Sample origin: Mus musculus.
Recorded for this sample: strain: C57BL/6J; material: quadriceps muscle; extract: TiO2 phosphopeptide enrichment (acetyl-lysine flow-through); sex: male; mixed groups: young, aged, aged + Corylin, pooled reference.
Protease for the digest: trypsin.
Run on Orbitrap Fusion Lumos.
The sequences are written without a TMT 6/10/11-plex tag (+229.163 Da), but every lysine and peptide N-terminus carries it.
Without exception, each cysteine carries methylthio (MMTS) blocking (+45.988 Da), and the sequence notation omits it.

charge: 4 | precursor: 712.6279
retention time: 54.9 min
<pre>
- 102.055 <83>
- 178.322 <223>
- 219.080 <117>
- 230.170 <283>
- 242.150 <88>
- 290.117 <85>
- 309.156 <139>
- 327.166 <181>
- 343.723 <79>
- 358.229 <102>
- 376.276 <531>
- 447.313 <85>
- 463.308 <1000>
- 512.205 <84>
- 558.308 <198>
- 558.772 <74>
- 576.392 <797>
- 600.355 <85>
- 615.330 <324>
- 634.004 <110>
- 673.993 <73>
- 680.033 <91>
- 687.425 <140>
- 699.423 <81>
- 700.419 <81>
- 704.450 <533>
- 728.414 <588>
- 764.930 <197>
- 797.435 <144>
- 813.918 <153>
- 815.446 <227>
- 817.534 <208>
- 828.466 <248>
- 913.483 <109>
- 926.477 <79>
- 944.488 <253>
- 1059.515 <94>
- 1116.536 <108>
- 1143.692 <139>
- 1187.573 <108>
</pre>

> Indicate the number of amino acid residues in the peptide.
Its length is 23 residues.

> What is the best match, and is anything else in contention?
QAEGLSEN[Deamidated]GAAM[Oxidation]AVEPTQIQLSK, 98%

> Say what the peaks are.
immonium E 102.055
internal-AM[Oxidation] 219.080
intact tag 230.170
internal-QI 242.150
internal-AAM[Oxidation] 290.117
internal-PTQ-H2O 309.156
internal-PTQ 327.166
y4-H2O++ 343.723
b1+ 358.229
y1+ 376.276
y2+ 463.308
b3+ 558.308
y3+ 576.392
b4+ 615.330
y4-NH3+ 687.425
a5+ 700.419
y4+ 704.450
b5+ 728.414
b6-H2O+ 797.435
b6+ 815.446
y5+ 817.534
b7-H2O+ 926.477
b7+ 944.488
b8+ 1059.515
b9+ 1116.536
y8+ 1143.692
b10+ 1187.573